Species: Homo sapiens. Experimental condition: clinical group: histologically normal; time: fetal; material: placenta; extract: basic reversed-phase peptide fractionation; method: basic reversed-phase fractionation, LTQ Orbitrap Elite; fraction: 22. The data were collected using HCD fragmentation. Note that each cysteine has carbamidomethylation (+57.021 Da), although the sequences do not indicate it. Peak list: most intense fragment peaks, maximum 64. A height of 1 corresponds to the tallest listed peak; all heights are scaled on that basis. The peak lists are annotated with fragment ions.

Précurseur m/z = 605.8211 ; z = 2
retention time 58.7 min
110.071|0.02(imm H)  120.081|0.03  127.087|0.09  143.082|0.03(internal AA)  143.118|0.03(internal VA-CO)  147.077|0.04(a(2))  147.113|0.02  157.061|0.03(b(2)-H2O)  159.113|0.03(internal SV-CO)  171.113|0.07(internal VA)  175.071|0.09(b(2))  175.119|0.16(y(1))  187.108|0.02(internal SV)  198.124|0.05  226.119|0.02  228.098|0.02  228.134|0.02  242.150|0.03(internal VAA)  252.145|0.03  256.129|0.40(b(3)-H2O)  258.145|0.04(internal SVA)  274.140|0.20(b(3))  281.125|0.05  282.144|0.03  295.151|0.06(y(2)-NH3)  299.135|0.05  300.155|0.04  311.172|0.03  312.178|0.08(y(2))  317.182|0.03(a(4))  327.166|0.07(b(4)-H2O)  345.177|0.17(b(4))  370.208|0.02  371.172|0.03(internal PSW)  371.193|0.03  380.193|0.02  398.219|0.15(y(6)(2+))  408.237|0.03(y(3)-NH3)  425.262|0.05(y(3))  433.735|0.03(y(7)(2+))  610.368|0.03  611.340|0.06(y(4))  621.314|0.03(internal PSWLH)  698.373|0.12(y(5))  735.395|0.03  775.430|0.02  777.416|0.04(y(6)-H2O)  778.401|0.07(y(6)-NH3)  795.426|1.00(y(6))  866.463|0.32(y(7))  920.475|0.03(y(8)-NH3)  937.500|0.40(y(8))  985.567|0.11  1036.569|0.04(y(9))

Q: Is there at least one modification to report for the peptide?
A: No reportable modification.

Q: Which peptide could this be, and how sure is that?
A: SSVAAPSWLHR
Probability: 99%

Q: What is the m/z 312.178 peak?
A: m/z 312.178 is identified as y(2), representing the last 2 residues (HR), charge 1+.

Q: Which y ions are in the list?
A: y1, y2, y3, y4, y5, y6, y7, y8 and y9.